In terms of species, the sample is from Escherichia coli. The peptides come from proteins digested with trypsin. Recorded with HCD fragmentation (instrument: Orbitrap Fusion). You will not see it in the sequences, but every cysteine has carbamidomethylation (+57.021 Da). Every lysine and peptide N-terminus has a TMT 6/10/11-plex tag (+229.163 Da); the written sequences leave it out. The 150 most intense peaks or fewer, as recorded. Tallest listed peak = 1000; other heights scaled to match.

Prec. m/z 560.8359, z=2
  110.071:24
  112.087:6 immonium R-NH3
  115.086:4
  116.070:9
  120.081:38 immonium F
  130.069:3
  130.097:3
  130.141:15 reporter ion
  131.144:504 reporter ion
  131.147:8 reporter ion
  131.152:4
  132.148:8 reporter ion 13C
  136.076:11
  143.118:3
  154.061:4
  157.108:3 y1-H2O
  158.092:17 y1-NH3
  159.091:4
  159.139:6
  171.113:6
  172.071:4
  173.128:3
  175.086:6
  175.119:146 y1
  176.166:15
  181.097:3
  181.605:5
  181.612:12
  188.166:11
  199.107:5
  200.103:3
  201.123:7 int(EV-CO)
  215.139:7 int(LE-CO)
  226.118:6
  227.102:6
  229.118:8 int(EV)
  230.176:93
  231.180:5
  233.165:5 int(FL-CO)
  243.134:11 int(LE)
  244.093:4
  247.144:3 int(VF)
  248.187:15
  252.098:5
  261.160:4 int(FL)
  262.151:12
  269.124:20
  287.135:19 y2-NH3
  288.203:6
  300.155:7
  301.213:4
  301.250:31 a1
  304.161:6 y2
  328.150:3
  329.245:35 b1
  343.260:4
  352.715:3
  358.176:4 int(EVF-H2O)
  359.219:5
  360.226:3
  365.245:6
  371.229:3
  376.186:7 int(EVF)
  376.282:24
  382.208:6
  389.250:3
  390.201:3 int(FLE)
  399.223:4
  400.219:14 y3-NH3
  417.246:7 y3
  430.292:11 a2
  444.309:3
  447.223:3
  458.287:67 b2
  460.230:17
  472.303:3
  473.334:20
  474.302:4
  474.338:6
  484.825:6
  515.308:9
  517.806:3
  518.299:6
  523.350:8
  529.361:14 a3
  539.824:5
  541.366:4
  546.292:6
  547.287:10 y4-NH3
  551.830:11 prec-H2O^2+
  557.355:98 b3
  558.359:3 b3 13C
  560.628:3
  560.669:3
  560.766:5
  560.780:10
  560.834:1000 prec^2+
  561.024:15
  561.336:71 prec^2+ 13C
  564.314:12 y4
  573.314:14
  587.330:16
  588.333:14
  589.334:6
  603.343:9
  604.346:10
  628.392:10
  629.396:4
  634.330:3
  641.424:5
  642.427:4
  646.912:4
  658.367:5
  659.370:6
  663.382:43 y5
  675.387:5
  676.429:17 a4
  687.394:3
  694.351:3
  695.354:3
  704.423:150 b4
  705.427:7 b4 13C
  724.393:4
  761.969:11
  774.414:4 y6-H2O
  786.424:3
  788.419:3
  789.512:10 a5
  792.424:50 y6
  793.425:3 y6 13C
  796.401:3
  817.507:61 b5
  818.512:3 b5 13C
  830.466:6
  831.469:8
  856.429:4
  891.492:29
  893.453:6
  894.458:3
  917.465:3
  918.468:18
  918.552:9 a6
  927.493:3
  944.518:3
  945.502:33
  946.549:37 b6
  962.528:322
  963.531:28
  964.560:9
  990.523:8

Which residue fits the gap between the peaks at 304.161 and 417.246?
The gap equals 113.085 and corresponds to leucine or isoleucine (L/I), which has a residue mass of 113.084.

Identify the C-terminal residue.
It is arginine (R).

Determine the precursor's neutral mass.
1119.657 Da, i.e. (m/z − 1.00728) × 2.

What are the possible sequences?
VEVFLER (very strong, 99%)

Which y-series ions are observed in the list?
y1, y2, y3, y4, y5 and y6.

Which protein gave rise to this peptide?
Serine hydroxymethyltransferase (glyA, Q8XA55), residues 299 to 305.